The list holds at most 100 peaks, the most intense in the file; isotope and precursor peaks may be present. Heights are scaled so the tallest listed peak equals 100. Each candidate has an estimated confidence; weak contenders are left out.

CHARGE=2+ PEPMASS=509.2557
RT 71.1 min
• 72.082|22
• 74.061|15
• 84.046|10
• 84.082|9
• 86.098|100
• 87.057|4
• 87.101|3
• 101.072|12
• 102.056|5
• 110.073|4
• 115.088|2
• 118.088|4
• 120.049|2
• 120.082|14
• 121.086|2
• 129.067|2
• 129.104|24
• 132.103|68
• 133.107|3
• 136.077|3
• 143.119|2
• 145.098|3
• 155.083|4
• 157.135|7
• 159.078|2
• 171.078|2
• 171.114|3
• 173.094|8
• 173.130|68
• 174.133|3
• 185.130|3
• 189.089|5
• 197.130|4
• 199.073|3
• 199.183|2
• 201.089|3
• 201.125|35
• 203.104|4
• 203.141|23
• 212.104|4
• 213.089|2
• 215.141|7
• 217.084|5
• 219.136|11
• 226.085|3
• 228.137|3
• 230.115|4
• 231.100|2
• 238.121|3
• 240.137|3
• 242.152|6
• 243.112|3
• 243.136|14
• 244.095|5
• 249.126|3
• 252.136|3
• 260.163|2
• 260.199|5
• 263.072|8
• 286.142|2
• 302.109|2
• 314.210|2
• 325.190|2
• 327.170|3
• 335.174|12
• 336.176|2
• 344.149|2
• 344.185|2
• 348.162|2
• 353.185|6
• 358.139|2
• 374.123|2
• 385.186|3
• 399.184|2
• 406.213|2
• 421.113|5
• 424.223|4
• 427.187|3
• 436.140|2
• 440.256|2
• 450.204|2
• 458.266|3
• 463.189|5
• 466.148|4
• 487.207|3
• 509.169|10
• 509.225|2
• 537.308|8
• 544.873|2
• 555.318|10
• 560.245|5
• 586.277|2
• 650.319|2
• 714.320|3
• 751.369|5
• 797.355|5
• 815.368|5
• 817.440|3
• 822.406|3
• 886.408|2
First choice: SLM[Oxidation]DPPGTAL (99%)
Elemental formula: C43H72N10O16S; Calculated mass: 1016.4848 Da; Explained intensity: 59%; Protein's organism: Homo sapiens; Observed mass: 1016.497 Da; Order taken from the database: S1-L2, P6-G7
Marked peaks:
mz,ion
74.061,Imm-T
86.098,Imm-L/I
87.101,Imm-L/I isotope
132.103,y1
133.107,y1 isotope
145.098,int(TA-CO)
155.083,int(PG)
159.078,int(GT)
173.094,int(TA)
173.130,a2
174.133,a2 isotope
185.130,y2-H2O
201.125,b2
203.141,y2
212.104,int(GTA-H2O)
213.089,int(DP)
230.115,int(GTA)
252.136,int(PPG)
263.072,int(M[Oxidation]D)
327.170,int(PGTA)
348.162,b3
353.185,int(PPGT)
424.223,int(PPGTA)
440.256,y5-H2O
458.266,y5
463.189,b4
537.308,y6-H2O
555.318,y6
560.245,b5
650.319,b7-CH4SO
714.320,b7
751.369,b8-CH4SO
797.355,b8-H2O
815.368,b8
822.406,b9-CH4SO
886.408,b9

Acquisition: This sample is of Homo sapiens origin. The sample: strain: HAP1; material: cultured cells; extract: HLA class I immunopeptides (W6/32 immunoprecipitation). Digestion: none; peptides measured without protease treatment. Spectra from Q Exactive HF, fragmentation method HCD.